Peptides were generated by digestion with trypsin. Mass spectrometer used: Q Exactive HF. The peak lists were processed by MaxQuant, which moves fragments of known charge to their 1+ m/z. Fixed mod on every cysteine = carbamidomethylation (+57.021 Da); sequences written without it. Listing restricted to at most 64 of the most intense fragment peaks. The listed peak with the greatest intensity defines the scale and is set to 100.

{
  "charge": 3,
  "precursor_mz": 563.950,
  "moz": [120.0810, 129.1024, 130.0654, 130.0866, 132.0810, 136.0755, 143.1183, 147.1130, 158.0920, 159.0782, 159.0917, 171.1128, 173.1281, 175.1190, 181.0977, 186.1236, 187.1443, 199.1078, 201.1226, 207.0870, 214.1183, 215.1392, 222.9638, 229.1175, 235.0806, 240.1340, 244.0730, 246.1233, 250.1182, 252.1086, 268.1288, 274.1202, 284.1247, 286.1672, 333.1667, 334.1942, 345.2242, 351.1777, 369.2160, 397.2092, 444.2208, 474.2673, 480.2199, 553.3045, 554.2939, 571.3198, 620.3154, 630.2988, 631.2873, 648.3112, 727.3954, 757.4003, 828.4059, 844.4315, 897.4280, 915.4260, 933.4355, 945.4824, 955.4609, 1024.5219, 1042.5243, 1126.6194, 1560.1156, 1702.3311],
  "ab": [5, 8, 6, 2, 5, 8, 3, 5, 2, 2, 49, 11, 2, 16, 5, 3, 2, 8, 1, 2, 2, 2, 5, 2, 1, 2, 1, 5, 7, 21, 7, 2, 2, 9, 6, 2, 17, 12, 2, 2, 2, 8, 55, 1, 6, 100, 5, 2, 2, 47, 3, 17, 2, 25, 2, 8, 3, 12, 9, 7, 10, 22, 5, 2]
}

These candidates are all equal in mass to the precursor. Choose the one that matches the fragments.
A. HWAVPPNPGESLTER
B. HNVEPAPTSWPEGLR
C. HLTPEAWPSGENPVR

Candidate B. The b and y ions that match come to 1 for A, 14 for B and 2 for C.

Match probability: 99%
Explained peaks: 143.1183 [int GL-CO], 158.0920 [y1-NH3], 159.0917 [imm W], 171.1128 [int GL], 175.1190 [y1], 181.0977 [int PT-H2O], 186.1236 [int NV-CO], 199.1078 [int PT], 201.1226 [int VE-CO], 214.1183 [int NV], 229.1175 [int VE], 235.0806 [b2-NH3], 246.1233 [int SW-CO], 252.1086 [b2], 274.1202 [int SW], 284.1247 [int PEG], 286.1672 [y5++], 333.1667 [b3-H2O], 345.2242 [y3], 351.1777 [b3], 397.2092 [int VEPA], 474.2673 [y4], 480.2199 [b4], 553.3045 [y5-H2O], 554.2939 [y5-NH3], 571.3198 [y5], 620.3154 [a6], 630.2988 [b6-H2O], 631.2873 [b6-NH3], 648.3112 [b6], 757.4003 [y6], 828.4059 [b8-H2O], 844.4315 [y7], 915.4260 [b9-H2O], 933.4355 [b9], 945.4824 [y8], 1024.5219 [y9-H2O], 1042.5243 [y9]